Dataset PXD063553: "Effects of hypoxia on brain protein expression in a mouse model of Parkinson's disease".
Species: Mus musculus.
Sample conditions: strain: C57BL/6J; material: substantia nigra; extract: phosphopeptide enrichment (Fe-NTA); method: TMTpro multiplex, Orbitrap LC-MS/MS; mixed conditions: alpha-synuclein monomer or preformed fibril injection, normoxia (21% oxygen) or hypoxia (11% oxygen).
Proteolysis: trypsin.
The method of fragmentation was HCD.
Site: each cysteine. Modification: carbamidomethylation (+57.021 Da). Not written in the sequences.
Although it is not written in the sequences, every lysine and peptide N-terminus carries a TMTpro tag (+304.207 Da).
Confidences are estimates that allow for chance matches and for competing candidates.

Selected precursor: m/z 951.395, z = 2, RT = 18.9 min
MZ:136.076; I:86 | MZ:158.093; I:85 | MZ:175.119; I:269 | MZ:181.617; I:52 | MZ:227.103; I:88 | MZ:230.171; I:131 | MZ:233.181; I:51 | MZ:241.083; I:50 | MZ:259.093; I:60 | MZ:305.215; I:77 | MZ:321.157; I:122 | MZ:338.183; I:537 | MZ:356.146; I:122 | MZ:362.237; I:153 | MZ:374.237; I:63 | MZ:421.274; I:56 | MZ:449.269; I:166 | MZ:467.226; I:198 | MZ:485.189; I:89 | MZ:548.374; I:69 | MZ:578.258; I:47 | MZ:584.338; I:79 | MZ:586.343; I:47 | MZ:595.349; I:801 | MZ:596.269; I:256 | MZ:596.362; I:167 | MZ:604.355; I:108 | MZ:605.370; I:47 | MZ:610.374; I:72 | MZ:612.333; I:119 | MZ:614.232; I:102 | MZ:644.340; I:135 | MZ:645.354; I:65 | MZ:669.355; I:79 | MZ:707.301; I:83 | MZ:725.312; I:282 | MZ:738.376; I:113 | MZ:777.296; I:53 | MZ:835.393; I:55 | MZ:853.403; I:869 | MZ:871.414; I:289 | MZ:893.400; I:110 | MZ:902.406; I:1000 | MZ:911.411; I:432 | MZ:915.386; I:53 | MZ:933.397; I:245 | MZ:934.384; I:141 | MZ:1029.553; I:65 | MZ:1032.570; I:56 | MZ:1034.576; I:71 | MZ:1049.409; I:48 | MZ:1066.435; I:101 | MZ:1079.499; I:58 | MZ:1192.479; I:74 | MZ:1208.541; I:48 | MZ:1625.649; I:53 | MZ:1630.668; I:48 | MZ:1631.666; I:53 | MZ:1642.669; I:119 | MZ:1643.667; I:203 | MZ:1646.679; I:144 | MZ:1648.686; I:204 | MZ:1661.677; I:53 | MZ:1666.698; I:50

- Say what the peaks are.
  136.076 Y immonium
158.093 y1-NH3
175.119 y1
227.103 int. PE
241.083 int. EE-H2O
259.093 int. EE
305.215 intact tag
321.157 y2-NH3
338.183 y2
356.146 int. PEE
362.237 b1
421.274 a2
449.269 b2
467.226 y3
485.189 int. PEEE
578.258 y4-H2O
584.338 a3
596.269 y4
612.333 b3
614.232 int. PEEEE
669.355 b4
707.301 y5-H2O
725.312 y5
738.376 b5-H3PO4
777.296 int. PEEEEY
853.403 b6-H3PO4
902.406 precursor-H3PO4++
933.397 y7-H2O
934.384 y7-NH3
1049.409 y8-NH3
1066.435 y8
1079.499 b8-H3PO4
1192.479 y10-H3PO4
1208.541 b9-H3PO4

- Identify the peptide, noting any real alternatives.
  GSYGS[Phospho]DPEEEEYR
Conf.: confident, 99%

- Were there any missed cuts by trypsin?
  It has none.

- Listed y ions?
  y1, y2, y3, y4, y5 and y8.